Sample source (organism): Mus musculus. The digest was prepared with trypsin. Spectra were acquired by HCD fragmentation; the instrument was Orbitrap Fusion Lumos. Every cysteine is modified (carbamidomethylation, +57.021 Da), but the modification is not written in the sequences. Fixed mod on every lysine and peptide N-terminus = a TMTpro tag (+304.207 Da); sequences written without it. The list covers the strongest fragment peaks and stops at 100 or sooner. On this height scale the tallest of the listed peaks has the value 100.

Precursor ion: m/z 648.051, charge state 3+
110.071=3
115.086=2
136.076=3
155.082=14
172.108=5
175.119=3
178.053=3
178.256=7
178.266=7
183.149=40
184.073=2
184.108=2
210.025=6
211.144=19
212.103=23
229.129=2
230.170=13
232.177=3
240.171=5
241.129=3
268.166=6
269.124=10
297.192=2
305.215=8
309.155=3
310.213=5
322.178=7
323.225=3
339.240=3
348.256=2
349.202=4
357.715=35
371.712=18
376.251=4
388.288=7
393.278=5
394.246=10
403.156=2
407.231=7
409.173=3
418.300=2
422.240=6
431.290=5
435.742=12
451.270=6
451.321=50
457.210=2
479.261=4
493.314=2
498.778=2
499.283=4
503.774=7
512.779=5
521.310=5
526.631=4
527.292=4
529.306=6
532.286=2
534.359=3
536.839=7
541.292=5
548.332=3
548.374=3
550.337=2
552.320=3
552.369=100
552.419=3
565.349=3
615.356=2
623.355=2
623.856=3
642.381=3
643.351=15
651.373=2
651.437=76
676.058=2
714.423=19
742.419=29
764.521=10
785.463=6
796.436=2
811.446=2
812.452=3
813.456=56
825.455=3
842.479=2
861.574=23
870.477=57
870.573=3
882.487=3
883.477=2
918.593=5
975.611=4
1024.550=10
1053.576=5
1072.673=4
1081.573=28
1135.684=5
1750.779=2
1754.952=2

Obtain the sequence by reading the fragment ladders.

Precursor at m/z 648.051 and 3+, hence neutral mass 1941.131 Da.

For the y series, read from the C-terminus and start from water plus a proton (19.018):
y1 451.321: +432.303 = K(+304.21)
y2 552.369: +101.048 = T
y3 651.437: +99.068 = V
y4 764.521: +113.084 = L/I
y5 861.574: +97.053 = P
y6 918.593: +57.019 = G
y7 975.611: +57.018 = G
y8 1072.673: +97.062 = P
MH+ exceeds the last y ion by 869.47, corresponding to residues left unassigned

b series, read from the N-terminus, starting from a proton (1.007):
b1 376.251: +375.244 = A with the terminal +304.21
b2 529.306: +153.055 = H(+15.99)
b3 643.351: +114.045 = N
b4 742.419: +99.068 = V
b5 813.456: +71.037 = A
b6 870.477: +57.021 = G
b8 1024.550: +154.073 = possibly G + P (order not shown)
b9 1081.573: +57.023 = G

Matched peptide: AH[+15.9949]NVAGPGGPIVTK. Calculated mass: 1941.129 Da. Note that the steps do not separate L from I.

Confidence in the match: good
Peak identities:
110.071	imm(H)
155.082	internal GP
183.149	internal PI-28
211.144	internal PI
212.103	internal GPG
268.166	internal GPI
269.124	internal GPGG
305.215	intact tag
309.155	internal PGGP
310.213	internal PIV
322.178	b3^2
348.256	a1
371.712	b4^2
376.251	b1
407.231	b5^2
422.240	internal PGGPI
431.290	y5^2
435.742	b6^2
451.321	y1
503.774	b8-18^2
512.779	b8^2
521.310	internal PGGPIV
529.306	b2
532.286	b9-18^2
534.359	y2-18
536.839	y8^2
541.292	b9^2
552.369	y2
565.349	y9^2
615.356	a3
642.381	parent-17^3
643.351	b3
651.437	y3
714.423	a4
742.419	b4
764.521	y4
785.463	a5
813.456	b5
842.479	a6
861.574	y5
870.477	b6
918.593	y6
975.611	y7
1024.550	b8
1053.576	a9
1072.673	y8
1081.573	b9